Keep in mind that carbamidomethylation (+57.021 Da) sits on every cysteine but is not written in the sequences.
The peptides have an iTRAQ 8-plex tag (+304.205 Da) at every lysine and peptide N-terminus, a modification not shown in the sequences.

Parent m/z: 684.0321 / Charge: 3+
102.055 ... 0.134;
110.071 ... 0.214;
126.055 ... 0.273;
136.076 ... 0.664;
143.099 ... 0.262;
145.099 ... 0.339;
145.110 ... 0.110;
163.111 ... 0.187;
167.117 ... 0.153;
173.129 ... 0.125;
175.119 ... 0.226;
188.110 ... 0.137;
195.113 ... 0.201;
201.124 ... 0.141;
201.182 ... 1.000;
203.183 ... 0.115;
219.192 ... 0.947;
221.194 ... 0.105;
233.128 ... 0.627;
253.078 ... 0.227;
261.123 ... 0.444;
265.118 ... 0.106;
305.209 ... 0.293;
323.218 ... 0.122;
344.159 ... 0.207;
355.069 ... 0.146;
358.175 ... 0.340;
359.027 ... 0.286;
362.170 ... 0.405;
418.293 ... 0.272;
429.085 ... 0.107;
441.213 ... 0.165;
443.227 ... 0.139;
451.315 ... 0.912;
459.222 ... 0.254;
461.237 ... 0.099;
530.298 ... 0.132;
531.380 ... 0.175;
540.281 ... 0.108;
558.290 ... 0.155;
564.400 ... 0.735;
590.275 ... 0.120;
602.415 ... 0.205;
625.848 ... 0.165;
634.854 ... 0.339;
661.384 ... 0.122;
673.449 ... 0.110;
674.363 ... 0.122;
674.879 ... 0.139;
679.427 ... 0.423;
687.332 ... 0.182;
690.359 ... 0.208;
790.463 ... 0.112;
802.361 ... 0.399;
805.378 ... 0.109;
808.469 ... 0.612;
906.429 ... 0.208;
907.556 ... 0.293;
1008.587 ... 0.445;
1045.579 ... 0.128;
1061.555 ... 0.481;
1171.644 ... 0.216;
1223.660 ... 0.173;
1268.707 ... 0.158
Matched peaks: [(175.119, "y1 +R"), (690.359, "y6"), (805.378, "y7 +D"), (906.429, "y8 +T"), (418.293, "b1 +L"), (531.380, "b2 +L"), (602.415, "b3 +A"), (673.449, "b4 +A"), (1045.579, "b7 +NEE"), (102.055, "imm(E)"), (305.209, "intact tag")]
Peptide: LLAANEEVTDGEVVMR - 90%
Molecular formula: C80[13C]7H148N23[15N]O30S | Mass error: +1.2 ppm | Intensity explained: 12% | Backbone bonds with an ion: 9 of 15 | Measured neutral mass: 2049.074 Da | Residues whose order the peaks leave open: N5-E7, G11-M15

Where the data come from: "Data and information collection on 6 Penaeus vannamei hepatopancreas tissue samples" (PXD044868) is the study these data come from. Species of origin: Penaeus vannamei. Experimental condition: material: hepatopancreas; treatment: white spot syndrome virus infection; time: 12 h post infection. The protein sample was treated with trypsin for digestion. The peptides were measured on Q Exactive HF.